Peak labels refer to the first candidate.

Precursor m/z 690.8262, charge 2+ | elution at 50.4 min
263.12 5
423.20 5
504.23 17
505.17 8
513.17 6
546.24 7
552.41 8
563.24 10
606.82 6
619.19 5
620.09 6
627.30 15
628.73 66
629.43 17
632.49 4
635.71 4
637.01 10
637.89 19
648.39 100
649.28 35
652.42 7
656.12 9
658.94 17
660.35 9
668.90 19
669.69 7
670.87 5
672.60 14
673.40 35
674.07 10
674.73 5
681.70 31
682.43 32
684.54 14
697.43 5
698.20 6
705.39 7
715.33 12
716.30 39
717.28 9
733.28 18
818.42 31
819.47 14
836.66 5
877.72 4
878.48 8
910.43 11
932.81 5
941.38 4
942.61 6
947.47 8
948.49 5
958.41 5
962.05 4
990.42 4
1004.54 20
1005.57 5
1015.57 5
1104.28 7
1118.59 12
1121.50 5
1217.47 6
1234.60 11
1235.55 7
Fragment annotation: 263.12 [b2] | 423.20 [y3] | 546.24 [b5-17] | 563.24 [b5] | 620.09 [b6] | 648.39 [y5] | 649.28 [y5 13C] | 681.70 [precursor-18^2+] | 705.39 [a7] | 715.33 [b7-18] | 716.30 [b7-17] | 717.28 [b7-17 13C] | 733.28 [b7] | 818.42 [y7] | 819.47 [y7 13C] | 941.38 [b9-17] | 947.47 [y8] | 948.49 [y8 13C] | 958.41 [b9] | 1004.54 [y9] | 1005.57 [y9 13C] | 1118.59 [y10] | 1121.50 [b10] | 1217.47 [b11-17] | 1234.60 [b11] | 1235.55 [b11 13C]
Call: M[+15.9949]DNGEGLPQYIK, 99%
Monoisotopic mass: 1379.6391 Da | Precursor mass error: -0.9 ppm | Matched intensity: 49% | Backbone bonds with an ion: 9 of 11 | Precursor neutral mass: 1379.638 Da | Order not shown by the fragments: M1-D2, P8-Q9

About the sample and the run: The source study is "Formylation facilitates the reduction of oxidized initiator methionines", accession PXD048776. Material from Escherichia coli was analysed. The study asks how formylation or acetylation of initiator methionines affects their oxidation and their enzymatic reduction by methionine sulfoxide reductases. These two runs appear to be in vitro assays of a formylated MobB N-terminal substrate reduced by MsrA or by MsrB. Sample details: method: C18 nanoLC, Orbitrap Fusion Lumos, positive mode, DDA CID. Digestion protease: trypsin. Precursor fragmentation: CID. Low-resolution MS/MS; allow 0.5 m/z on fragment masses.